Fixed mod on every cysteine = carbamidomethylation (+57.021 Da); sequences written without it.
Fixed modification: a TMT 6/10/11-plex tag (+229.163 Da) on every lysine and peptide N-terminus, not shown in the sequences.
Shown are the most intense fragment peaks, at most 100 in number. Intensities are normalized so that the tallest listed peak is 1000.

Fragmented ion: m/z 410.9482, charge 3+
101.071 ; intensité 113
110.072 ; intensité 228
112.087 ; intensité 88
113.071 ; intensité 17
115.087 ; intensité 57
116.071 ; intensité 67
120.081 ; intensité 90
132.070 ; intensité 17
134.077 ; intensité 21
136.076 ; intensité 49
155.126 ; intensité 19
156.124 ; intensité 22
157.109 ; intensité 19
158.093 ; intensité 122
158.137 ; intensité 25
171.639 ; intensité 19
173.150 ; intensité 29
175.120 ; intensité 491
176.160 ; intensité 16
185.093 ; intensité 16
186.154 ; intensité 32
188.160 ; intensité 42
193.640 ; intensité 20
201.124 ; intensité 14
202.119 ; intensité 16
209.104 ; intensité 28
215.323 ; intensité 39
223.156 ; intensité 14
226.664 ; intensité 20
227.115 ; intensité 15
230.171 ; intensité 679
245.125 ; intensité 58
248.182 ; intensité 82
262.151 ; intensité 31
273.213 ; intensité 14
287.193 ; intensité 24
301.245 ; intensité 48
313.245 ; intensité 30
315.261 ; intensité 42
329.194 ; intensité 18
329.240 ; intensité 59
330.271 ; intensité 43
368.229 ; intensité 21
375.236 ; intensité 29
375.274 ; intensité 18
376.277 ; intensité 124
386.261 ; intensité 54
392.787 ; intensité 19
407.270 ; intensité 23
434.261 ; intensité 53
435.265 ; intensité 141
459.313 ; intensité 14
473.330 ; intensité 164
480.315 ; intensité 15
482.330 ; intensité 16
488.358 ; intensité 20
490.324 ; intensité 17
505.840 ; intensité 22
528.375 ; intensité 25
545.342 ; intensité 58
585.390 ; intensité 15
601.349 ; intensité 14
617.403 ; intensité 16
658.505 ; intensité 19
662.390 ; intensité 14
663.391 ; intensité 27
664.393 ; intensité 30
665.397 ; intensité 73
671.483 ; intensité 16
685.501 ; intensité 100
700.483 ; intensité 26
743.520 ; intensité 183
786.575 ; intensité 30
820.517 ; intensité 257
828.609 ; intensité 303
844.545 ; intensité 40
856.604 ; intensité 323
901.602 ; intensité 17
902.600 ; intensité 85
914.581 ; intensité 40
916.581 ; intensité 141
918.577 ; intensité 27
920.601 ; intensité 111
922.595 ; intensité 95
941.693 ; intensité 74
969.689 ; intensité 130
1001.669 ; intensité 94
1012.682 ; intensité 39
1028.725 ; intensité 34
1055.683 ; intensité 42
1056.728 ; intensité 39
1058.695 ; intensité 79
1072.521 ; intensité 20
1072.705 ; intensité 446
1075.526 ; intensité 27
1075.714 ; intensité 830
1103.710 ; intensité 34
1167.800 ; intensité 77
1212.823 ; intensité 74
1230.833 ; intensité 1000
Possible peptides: {"VKGLLSR": "toss-up", "VKGLISR": "toss-up"}
Leucine and isoleucine cannot be told apart here.
Observed mass: 1229.823 Da
What each peak is (best match): immonium R-NH3 (112.09), y1-H2O+ (157.11), y1-NH3+ (158.09), y1+ (175.12), whole tag (230.17), y2-NH3+ (245.13), y2+ (262.15), a1+ (301.25), b1+ (329.24), y3+ (375.24), y5+ (545.34), a2+ (658.51), b3+ (743.52), a4+ (828.61), b4+ (856.60), y6+ (902.60), a5+ (941.69), b5+ (969.69), a6+ (1028.73), b6+ (1056.73), parent+ (1230.83)

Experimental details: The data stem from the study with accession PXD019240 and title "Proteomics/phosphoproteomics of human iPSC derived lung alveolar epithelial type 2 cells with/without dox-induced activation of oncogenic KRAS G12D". Organism of origin: Homo sapiens. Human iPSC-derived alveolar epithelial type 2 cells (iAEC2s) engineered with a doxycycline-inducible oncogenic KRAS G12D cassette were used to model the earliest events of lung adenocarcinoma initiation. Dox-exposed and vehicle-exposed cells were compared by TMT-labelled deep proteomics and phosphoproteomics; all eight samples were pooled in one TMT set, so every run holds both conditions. Sample details: strain: iPSC line with NKX2-1 GFP and SFTPC tdTomato reporters; material: iPSC-derived alveolar epithelial type 2 cells; genotype: doxycycline-inducible KRAS G12D in AAVS1; extract: whole proteome; tmt mix: doxycycline vs vehicle. Protein digestion was performed with trypsin. For these measurements the instrument was Q Exactive HF-X. Fragments with a clear isotope pattern were recalculated as singly charged ions.